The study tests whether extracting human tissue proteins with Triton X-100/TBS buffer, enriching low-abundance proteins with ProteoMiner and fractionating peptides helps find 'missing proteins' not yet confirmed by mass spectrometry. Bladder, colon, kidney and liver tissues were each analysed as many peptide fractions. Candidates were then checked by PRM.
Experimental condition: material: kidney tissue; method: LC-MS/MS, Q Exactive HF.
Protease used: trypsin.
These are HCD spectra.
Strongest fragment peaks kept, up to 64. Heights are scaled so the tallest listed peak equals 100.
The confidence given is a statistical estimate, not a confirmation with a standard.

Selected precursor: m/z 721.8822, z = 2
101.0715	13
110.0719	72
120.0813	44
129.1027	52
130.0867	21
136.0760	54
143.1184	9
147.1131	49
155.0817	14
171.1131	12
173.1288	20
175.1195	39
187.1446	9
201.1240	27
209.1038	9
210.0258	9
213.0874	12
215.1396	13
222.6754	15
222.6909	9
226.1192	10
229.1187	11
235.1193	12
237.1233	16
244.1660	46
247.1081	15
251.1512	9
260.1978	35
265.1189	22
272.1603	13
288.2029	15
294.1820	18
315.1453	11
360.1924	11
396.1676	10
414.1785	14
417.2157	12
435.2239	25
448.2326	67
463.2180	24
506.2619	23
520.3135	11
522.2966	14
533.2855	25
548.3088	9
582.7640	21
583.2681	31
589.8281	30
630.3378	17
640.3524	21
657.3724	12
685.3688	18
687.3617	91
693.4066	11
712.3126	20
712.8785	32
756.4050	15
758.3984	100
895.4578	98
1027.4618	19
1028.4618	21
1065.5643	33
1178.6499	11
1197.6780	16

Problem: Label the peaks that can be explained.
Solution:
110.0719 imm(H)
136.0760 imm(Y)
143.1184 int. LG-CO
155.0817 int. GP
171.1131 int. LG
175.1195 y1
187.1446 int. TL-CO
209.1038 int. HA
215.1396 int. TL
226.1192 int. AGP
237.1233 a2
247.1081 b2-H2O
251.1512 int. LH
265.1189 b2
272.1603 int. TLG
288.2029 y2
360.1924 b3-H2O
417.2157 b4-H2O
435.2239 b4
448.2326 y8^2
520.3135 a5
533.2855 y4
548.3088 b5
589.8281 y11^2
630.3378 y5
640.3524 y12^2
657.3724 a6
685.3688 b6
687.3617 y6
712.8785 parent-H2O^2
756.4050 b7
758.3984 y7
895.4578 y8
1065.5643 y10
1178.6499 y11

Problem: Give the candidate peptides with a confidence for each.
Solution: YTLGLHAGPMNLR - confident, 99%

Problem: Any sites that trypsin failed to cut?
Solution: Zero.

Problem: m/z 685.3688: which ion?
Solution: m/z 685.3688 is b6: the first 6 residues (YTLGLH), charge 1+.

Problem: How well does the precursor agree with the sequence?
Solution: theoretical_mz=721.8823; error=-0.1 ppm.